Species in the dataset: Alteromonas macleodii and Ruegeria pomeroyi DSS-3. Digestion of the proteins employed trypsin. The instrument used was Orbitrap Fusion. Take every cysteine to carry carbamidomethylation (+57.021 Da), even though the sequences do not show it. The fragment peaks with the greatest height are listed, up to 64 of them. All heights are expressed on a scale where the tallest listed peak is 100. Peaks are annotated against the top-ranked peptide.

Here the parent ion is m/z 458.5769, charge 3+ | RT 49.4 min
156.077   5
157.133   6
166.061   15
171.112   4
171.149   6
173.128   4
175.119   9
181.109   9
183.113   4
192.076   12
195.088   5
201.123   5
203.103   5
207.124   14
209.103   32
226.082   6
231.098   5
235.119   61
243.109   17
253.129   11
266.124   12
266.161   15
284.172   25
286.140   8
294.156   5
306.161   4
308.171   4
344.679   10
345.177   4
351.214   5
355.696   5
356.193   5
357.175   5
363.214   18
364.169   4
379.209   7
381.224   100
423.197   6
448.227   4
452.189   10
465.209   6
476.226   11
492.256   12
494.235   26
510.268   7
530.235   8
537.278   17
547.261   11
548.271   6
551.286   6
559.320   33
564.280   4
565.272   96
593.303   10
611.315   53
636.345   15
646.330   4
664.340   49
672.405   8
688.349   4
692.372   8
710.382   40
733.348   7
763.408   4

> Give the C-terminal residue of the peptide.
The residue is lysine (K).

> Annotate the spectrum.
y2 at 284.172 | y3 at 381.224 | y4 at 510.268 | y5 at 611.315 | y5++ at 306.161 | y6 at 710.382 | y6++ at 355.696 | b2 at 209.103 | b3 at 266.124 | b4 at 379.209 | b5 at 494.235 | b6 at 565.272 | b7 at 664.340 | b8 at 763.408 | y2-H2O at 266.161 | y3-H2O at 363.214 | y4-H2O at 492.256 | y5-H2O at 593.303 | y6-H2O at 692.372 | b5-H2O at 476.226 | b6-H2O at 547.261 | b7-H2O at 646.330 | a2 at 181.109 | a4 at 351.214 | a6 at 537.278 | a7 at 636.345 | int(GI) at 171.112 | int(VT-CO) at 173.128 | int(VT-H2O) at 183.113 | int(HG) at 195.088 | int(VT) at 201.123 | int(TE-CO) at 203.103 | int(PH-CO) at 207.124 | int(TE) at 231.098 | int(PH) at 235.119 | int(GID) at 286.140 | int(HGI) at 308.171 | int(GIDA) at 357.175 | int(HGID) at 423.197 | int(TEPH) at 465.209

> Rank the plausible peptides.
AHGIDAVVTEPHK (very strong)

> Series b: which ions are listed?
b2, b3, b4, b5, b6, b7 and b8.

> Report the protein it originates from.
NADH-ubiquinone oxidoreductase family protein (SPO0482, Q5LW61, Ruegeria pomeroyi), residues 67 to 79.

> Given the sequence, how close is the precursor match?
m/z (calc) = 458.5772; error = -0.8 ppm.